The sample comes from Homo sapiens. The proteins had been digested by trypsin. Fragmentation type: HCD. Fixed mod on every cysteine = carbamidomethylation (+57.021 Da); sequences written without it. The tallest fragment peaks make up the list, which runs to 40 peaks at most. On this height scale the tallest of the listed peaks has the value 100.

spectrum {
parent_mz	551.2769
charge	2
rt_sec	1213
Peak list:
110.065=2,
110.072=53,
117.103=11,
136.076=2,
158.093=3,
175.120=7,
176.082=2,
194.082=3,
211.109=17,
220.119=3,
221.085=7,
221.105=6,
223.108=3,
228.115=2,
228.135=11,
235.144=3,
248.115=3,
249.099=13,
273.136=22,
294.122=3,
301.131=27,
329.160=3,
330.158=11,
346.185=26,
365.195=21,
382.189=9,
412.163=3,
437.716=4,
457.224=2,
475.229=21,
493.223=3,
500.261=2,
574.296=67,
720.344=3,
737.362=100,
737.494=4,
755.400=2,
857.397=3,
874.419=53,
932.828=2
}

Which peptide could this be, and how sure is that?
VQHYVENGR [almost certain, 99%]

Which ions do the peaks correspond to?
ion	m/z
y1 +R	175.12
y3 +NG	346.19
y4 +E	475.23
y5 +V	574.30
y6 +Y	737.36
y7 +H	874.42
y7++	437.72
b2 +VQ	228.14
b3 +H	365.20
y1-NH3	158.09
y3-NH3	329.16
y7-NH3	857.40
b2-NH3	211.11
internal HY-CO	273.14
internal HY	301.13
imm(H)	110.07
imm(Y)	136.08

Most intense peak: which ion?
That peak, m/z 737.362, is y6: the last 6 residues (YVENGR), charge 1+.

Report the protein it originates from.
FERM domain-containing protein 1 (FRMD1, Q8N878), residues 143 to 151.